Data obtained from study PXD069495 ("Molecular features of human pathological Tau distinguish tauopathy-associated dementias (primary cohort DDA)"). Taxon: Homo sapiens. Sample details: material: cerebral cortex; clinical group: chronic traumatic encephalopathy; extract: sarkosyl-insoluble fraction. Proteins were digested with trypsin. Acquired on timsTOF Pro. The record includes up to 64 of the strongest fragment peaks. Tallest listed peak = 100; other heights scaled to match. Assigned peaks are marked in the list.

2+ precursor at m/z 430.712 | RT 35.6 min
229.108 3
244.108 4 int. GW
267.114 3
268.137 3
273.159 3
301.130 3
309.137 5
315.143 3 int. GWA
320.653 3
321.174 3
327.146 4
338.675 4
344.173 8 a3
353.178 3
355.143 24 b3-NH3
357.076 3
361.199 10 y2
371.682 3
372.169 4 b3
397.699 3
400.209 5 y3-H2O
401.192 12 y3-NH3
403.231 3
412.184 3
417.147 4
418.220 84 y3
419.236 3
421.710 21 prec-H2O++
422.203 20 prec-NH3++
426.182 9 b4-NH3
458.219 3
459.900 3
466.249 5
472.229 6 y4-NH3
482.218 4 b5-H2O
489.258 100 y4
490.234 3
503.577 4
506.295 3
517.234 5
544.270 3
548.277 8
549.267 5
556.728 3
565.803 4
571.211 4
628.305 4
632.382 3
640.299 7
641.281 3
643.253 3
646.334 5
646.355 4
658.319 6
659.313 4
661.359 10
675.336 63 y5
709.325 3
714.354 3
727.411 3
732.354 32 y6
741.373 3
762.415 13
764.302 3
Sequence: QGWAGWR - 0.99
Modifications: none
Chemical formula: C40H53N13O9
Calculated mass: 859.4089 Da
Share of listed intensity explained: 68%
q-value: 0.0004
From protein: A-kinase anchor protein 12 (AKAP12, Q02952)
Protein positions: 302-308
Organism: Homo sapiens
Measured neutral mass: 859.409 Da
Termini: one end was not made by the enzyme
Stretches of unproven order: W6-R7